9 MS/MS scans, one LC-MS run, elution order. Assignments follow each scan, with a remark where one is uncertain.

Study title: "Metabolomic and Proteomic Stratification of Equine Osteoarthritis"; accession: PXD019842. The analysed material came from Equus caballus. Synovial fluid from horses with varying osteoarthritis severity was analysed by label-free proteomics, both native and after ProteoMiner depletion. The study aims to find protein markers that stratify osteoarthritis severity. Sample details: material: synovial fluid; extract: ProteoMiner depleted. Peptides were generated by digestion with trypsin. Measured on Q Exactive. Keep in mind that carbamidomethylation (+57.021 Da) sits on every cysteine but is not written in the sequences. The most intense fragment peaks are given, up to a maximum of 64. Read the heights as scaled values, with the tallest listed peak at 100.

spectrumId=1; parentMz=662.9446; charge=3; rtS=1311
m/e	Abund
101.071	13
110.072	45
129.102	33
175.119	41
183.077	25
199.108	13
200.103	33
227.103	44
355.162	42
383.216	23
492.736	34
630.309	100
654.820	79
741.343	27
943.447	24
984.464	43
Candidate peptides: {"AQDEDGDGQSPEQPEQEK": "about even"}
Assigned peaks: 630.309 [y5], 227.103 [int PE], 984.464 [y8], 355.162 [int PEQ], 492.736 [y8++], 200.103 [b2], 129.102 [y1-H2O], 741.343 [y6-NH3], 183.077 [b2-NH3], 101.071 [imm Q], 199.108 [int PE-CO]

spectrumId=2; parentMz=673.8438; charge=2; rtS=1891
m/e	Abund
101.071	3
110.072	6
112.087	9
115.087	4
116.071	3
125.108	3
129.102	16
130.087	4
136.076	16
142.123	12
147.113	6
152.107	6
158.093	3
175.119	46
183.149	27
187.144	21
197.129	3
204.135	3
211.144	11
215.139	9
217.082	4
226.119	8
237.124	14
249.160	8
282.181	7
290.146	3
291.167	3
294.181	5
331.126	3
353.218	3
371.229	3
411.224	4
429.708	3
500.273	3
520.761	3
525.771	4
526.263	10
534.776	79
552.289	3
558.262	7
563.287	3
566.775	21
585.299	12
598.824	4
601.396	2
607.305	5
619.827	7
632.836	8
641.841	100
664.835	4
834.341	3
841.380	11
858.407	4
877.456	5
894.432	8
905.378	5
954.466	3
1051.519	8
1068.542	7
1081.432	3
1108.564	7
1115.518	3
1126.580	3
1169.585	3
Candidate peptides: none found

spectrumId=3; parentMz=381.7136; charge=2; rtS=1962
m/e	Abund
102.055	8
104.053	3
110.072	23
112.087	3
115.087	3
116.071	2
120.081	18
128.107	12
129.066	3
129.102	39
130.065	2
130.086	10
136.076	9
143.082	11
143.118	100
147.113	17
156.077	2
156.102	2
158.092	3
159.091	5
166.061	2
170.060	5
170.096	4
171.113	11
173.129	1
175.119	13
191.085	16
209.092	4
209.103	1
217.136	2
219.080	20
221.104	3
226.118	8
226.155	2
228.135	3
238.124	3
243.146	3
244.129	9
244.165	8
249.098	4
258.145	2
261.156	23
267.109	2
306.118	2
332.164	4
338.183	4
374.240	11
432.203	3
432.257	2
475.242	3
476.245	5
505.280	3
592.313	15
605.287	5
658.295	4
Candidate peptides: {"GISMLNK": "almost certain"}
PTMs: none | Molecular formula: C32H59N9O10S | Bonds covered: 5 of 6 | Order not shown by the fragments: G1-I2
Assigned peaks: 143.118 [a2], 129.102 [y1-H2O], 261.156 [y2], 219.080 [int SM], 147.113 [y1], 191.085 [int SM-CO], 592.313 [y5], 171.113 [b2], 374.240 [y3], 130.086 [y1-NH3], 244.129 [y2-NH3], 332.164 [int ISM], 243.146 [y2-H2O], 104.053 [imm M], 228.135 [int LN], 505.280 [y4], 258.145 [b3]

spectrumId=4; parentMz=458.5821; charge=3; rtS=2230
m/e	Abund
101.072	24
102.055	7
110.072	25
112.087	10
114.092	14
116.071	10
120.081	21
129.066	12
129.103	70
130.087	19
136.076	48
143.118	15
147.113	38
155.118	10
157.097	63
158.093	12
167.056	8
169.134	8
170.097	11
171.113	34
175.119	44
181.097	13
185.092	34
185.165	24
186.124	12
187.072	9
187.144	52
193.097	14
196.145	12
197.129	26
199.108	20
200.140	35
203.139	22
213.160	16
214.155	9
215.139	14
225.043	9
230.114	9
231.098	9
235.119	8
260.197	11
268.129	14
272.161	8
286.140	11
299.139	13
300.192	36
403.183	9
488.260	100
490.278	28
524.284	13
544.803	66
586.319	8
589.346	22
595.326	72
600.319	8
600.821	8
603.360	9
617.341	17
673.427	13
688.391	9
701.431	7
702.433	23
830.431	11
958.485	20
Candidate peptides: {"SPTLGASNRPFAR": "highly likely"}
PTMs: none | Molecular formula: C59H96N20O18 | Bonds covered: 5 of 12 | Order not shown by the fragments: S1-P2, G5-R9, P10-A12
Assigned peaks: 488.260 [y9++], 595.326 [y11++], 544.803 [y10++], 157.097 [a2], 175.119 [y1], 185.092 [b2], 490.278 [y4], 120.081 [imm F], 958.485 [y9-NH3], 268.129 [b3-H2O], 158.093 [y1-NH3], 830.431 [y7-NH3], 286.140 [b3], 112.087 [imm R-NH3], 600.821 [b12++ iso1], 586.319 [y11-H2O++], 272.161 [int TLG], 600.319 [b12++]

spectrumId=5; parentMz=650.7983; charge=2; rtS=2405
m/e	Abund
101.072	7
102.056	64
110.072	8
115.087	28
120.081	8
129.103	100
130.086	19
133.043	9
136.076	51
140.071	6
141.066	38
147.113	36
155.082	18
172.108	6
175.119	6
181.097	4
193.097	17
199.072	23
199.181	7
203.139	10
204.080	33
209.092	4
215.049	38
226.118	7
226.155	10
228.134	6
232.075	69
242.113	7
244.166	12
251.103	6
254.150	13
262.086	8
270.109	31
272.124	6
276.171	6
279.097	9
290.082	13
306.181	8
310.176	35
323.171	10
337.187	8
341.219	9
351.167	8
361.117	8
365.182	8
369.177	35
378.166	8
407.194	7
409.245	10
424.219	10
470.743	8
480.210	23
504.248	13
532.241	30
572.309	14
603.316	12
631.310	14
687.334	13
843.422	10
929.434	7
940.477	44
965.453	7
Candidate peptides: {"ACEPGVDYVYK": "almost certain"}
PTMs: only the fixed ones | Molecular formula: C58H85N13O19S | Bonds covered: 8 of 10 | Order not shown by the fragments: A1-C2, G5-V6
Assigned peaks: 129.103 [y1-H2O], 232.075 [b2], 102.056 [imm E], 136.076 [imm Y], 940.477 [y8], 147.113 [y1], 369.177 [int PGVD], 310.176 [y2], 204.080 [a2], 532.241 [int PGVDY], 130.086 [y1-NH3], 631.310 [int PGVDYV], 572.309 [y4], 254.150 [int PGV], 687.334 [y5], 843.422 [y7], 409.245 [y3], 133.043 [imm C(cam)], 378.166 [int VDY], 361.117 [b3], 470.743 [y8++], 272.124 [int GVD]

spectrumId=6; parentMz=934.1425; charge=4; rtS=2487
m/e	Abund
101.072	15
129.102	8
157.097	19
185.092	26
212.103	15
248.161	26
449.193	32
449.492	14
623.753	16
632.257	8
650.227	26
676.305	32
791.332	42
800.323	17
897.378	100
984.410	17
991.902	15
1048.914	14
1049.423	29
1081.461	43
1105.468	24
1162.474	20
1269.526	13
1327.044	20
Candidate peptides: {"DPYSRGDPCNTICCREDLNSQNPSPGGCYDTK": "highly likely"}
PTMs: only the fixed ones | Molecular formula: C149H229N47O58S4 | Bonds covered: 9 of 31 | Order not shown by the fragments: D1-G6, P8-T11, I12-D17, L18-N22, G26-D30, T31-K32
Assigned peaks: 897.378 [y8], 1081.461 [y10], 791.332 [b7], 676.305 [b6], 449.193 [y8++], 1049.423 [b17++ iso1], 650.227 [int PGGCYD], 185.092 [a2], 248.161 [y2], 1327.044 [b22++], 984.410 [y9], 800.323 [y7], 101.072 [imm Q], 212.103 [int NP], 1048.914 [b17++], 129.102 [y1-H2O], 632.257 [b11++]

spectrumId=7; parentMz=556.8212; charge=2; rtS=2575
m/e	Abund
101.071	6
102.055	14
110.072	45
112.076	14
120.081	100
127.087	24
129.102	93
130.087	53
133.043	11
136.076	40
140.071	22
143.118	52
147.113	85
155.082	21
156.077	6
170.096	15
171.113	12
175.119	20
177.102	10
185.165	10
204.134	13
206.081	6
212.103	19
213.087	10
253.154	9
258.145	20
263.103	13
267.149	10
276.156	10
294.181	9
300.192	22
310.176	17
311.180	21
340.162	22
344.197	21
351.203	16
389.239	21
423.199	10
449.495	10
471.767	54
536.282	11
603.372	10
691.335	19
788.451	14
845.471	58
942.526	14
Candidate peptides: {"GLPGGQTLLEK": "almost certain"}
PTMs: none | Molecular formula: C49H85N13O16 | Bonds covered: 7 of 10 | Order not shown by the fragments: G1-L2, G5-Q6, T7-L8
Assigned peaks: 129.102 [y1-H2O], 147.113 [y1], 845.471 [y8], 471.767 [y9++], 130.087 [y1-NH3], 143.118 [a2], 340.162 [int PGGQ], 389.239 [y3], 258.145 [y2-H2O], 212.103 [int PGG], 788.451 [y7], 942.526 [y9], 102.055 [imm E], 171.113 [b2], 276.156 [y2], 603.372 [y5], 101.071 [imm Q]

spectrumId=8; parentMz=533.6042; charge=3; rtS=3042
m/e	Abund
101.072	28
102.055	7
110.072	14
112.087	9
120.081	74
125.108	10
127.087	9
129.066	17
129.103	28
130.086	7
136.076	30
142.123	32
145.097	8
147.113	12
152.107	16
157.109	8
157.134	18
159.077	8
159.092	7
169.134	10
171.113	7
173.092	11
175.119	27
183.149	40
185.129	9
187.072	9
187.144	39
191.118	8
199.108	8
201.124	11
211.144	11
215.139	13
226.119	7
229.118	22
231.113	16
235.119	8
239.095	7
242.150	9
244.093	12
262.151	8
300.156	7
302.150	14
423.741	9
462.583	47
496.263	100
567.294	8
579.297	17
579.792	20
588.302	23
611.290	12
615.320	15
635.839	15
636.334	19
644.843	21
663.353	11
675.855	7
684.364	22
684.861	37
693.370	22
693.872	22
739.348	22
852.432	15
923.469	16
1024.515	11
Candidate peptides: {"GALDAFTAIQDPHSR": "almost certain"}
PTMs: none | Molecular formula: C69H107N21O23 | Bonds covered: 10 of 14 | Order not shown by the fragments: G1-A2, D4-F6, P12-H13
Assigned peaks: 496.263 [y4], 120.081 [imm F], 101.072 [a2], 175.119 [y1], 739.348 [y6], 129.066 [b2], 923.469 [y8], 852.432 [y7], 110.072 [imm H], 611.290 [y5], 1024.515 [y9], 112.087 [imm R-NH3], 242.150 [b3], 157.109 [y1-H2O], 262.151 [y2], 300.156 [int ALD]

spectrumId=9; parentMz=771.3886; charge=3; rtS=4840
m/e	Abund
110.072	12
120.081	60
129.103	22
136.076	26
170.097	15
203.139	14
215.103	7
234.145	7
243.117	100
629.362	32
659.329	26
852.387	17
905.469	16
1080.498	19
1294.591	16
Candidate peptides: {"[-17.0265]-QLVDHFEIDVDIFEPQGISK": "highly likely"}
PTMs: cyclisation to pyroglutamate on the N-terminus | Molecular formula: C106H158N24O34 | Bonds covered: 6 of 19 | Order not shown by the fragments: Q1-E7, I8-D9, V10-D11, F13-E14, P15-I18, S19-K20
Assigned peaks: 120.081 [imm F], 629.362 [y6], 129.103 [y1-H2O], 1080.498 [b9], 852.387 [b7], 1294.591 [b11], 905.469 [y8], 110.072 [imm H], 215.103 [int VD], 234.145 [y2]